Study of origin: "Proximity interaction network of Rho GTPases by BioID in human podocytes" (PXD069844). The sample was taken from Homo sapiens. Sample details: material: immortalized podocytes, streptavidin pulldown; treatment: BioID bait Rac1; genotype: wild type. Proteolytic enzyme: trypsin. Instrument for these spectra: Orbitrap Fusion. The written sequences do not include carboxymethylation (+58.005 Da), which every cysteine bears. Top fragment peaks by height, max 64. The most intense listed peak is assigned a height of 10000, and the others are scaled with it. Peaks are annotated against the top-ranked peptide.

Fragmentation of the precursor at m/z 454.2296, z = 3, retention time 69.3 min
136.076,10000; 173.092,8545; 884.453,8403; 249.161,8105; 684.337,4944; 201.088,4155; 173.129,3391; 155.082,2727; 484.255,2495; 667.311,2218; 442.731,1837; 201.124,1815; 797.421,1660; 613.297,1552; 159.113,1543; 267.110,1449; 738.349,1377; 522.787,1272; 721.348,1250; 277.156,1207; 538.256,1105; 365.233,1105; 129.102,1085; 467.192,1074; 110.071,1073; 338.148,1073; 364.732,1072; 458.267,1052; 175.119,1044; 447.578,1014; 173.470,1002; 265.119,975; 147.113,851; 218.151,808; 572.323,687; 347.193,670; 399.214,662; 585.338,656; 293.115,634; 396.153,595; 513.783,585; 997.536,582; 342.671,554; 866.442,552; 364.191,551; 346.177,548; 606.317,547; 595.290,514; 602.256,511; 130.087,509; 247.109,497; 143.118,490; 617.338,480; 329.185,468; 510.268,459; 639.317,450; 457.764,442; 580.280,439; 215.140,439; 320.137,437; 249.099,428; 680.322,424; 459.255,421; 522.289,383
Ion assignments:
m/z 147.113: y1
m/z 218.151: y2
m/z 347.193: y3
m/z 484.255: y4
m/z 613.297: y5
m/z 684.337: y6
m/z 342.671: y6 2+
m/z 797.421: y7
m/z 399.214: y7 2+
m/z 884.453: y8
m/z 442.731: y8 2+
m/z 997.536: y9
m/z 201.088: b2
m/z 129.102: y1-H2O
m/z 130.087: y1-NH3
m/z 201.124: y2-NH3
m/z 329.185: y3-H2O
m/z 595.290: y5-H2O
m/z 667.311: y6-NH3
m/z 866.442: y8-H2O
m/z 173.092: a2
m/z 249.099: EH-H2O internal
m/z 249.161: YI-CO internal
m/z 265.119: EY-CO internal
m/z 267.110: EH internal
m/z 277.156: YI internal
m/z 293.115: EY internal
m/z 320.137: AEH-H2O internal
m/z 338.148: AEH internal
m/z 346.177: YIS-H2O internal
m/z 364.191: YIS internal
m/z 396.153: EHE internal
m/z 467.192: AEHE internal
m/z 110.071: imm. H
m/z 136.076: imm. Y
Proposed sequence: AEYISLAEHEAK
Confidence: 0.99
Lower-ranked matches: none in contention
Mods: none
Monoisotopic mass: 1359.6670 Da
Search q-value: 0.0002
Protein match: Uveal autoantigen with coiled-coil domains and ankyrin repeats (UACA, Q9BZF9)
Residues: 920-931
Protein's organism: Homo sapiens
Measured neutral mass: 1359.667 Da